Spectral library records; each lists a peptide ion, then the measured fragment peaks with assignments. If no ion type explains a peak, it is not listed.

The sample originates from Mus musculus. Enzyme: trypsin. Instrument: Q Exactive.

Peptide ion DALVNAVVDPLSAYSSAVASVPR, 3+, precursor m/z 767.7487
(158.093) 8 (y1-17)
(159.078) 14 (a2)
(171.112) 8 (int(AV))
(175.119) 22 (y1)
(183.149) 19 (int(PL-28))
(185.092) 4 (int(DP-28))
(185.129) 6 (int(AL))
(185.166) 8 (int(LV-28))
(186.087) 9 (int(NA))
(187.071) 40 (b2)
(201.124) 8 (int(LS))
(211.145) 9 (int(PL))
(213.087) 11 (int(DP))
(213.159) 6 (int(LV))
(240.134) 6 (int(SAV-18))
(242.152) 5 (int(AVA))
(255.146) 20 (y2-17)
(258.144) 6 (int(SAV))
(272.173) 48 (y2)
(280.167) 7 (int(PLS-18))
(285.156) 43 (int(VNA))
(298.176) 11 (int(PLS))
(300.155) 100 (b3)
(326.171) 17 (int(DPL))
(371.240) 21 (y3)
(399.227) 16 (b4)
(458.275) 41 (y4)
(496.238) 6 (b5-17)
(529.310) 66 (y5)
(567.278) 8 (b6-17)
(584.307) 35 (b6)
(628.381) 55 (y6)
(666.345) 10 (b7-17)
(683.373) 11 (b7)
(699.420) 35 (y7)
(782.444) 8 (b8)
(786.450) 42 (y8)
(873.482) 67 (y9)
(1036.542) 33 (y10)
(1037.545) 35 (y10 13C)
(1404.739) 10 (y14)
Conf.: 99%